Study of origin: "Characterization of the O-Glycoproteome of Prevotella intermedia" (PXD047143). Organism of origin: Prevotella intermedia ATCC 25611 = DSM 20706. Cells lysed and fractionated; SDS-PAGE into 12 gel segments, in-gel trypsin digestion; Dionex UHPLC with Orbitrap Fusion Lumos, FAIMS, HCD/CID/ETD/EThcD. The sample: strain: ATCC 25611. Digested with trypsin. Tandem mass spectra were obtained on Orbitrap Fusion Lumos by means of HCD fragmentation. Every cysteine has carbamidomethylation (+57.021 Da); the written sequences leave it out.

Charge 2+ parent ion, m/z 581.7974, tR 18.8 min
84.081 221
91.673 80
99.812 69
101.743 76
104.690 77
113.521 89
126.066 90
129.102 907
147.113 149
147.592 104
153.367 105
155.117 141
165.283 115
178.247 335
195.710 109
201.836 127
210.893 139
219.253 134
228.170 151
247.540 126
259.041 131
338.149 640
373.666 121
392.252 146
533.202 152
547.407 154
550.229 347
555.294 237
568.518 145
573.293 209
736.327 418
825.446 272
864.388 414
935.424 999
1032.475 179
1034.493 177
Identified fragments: 338.15 y2 +M[Dioxidation]R | 550.23 y4 +PD | 736.33 y6 +SV | 864.39 y7 +Q | 935.42 y8 +A | 1034.49 y9 +V | 228.17 b2 +KV | 825.45 b8 | 533.20 y4-NH3 | 84.08 K-NH3 immonium
Suggested sequence: KVAQSVPDM[Dioxidation]R
Confidence: very likely, 90%
Other candidates: nothing close
Mods: dioxidation on M9 | Elemental formula: C47H83N15O17S | Precursor error: -0.8 ppm | Share of listed intensity explained: 47% | Bond coverage: 6 of 9 | Protein: tRNA-2-methylthio-N(6)-dimethylallyladenosine synthase (miaB, A0A2D3LI31) | Precursor neutral mass: 1161.580 Da